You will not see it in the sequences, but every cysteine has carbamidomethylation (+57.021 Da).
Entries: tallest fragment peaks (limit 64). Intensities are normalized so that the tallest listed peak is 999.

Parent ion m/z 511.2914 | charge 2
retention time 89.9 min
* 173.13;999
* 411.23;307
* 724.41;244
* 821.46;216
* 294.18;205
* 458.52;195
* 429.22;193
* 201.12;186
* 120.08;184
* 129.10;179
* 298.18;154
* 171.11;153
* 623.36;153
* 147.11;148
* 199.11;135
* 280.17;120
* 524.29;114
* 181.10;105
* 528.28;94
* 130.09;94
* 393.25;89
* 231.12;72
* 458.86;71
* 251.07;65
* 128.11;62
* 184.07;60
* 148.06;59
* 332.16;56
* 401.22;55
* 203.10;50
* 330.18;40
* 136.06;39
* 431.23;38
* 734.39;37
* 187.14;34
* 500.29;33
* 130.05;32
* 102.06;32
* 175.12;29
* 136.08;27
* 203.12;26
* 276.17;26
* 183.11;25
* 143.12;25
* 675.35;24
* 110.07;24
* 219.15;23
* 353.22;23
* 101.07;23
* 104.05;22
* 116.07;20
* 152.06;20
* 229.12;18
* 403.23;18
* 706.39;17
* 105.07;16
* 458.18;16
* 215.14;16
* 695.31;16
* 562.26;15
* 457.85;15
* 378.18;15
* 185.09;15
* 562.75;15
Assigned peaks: 147.11 -> y1; 294.18 -> y2; 393.25 -> y3; 524.29 -> y4; 623.36 -> y5; 724.41 -> y6; 821.46 -> y7; 411.23 -> y7(2+); 201.12 -> b2; 298.18 -> b3; 129.10 -> y1-H2O; 130.09 -> y1-NH3; 276.17 -> y2-H2O; 706.39 -> y6-H2O; 183.11 -> b2-H2O; 280.17 -> b3-H2O; 173.13 -> a2; 171.11 -> int PT-CO; 181.10 -> int PT-H2O; 199.11 -> int PT; 203.12 -> int VM-CO; 231.12 -> int VM; 330.18 -> int VMV; 332.16 -> int TVM; 378.18 -> int MVF; 429.22 -> int PTVM; 431.23 -> int TVMV; 528.28 -> int PTVMV; 675.35 -> int PTVMVF; 104.05 -> Imm-M; 120.08 -> Imm-F
Peptide candidates:
* SIPTVMVFK (99%)
Elemental formula: C48H80N10O12S
Error: +0.4 ppm
Explained intensity: 79%
Cleavages seen: 7 of 8
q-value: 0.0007
Protein: Thioredoxin domain-containing protein (D9Q98_004312, A0A9D4TS18)
Protein positions: 130-138
Organism: Chlorella vulgaris
Neutral mass: 1020.568 Da

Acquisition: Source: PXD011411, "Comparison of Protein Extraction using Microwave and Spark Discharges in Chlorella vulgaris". The biological source of the sample is Chlorella vulgaris. Sample details: material: whole cells; treatment: spark discharge; extract: pellet; time: directly processed. The protease used was trypsin. Instrument used: Q Exactive. Fragmentation used: HCD.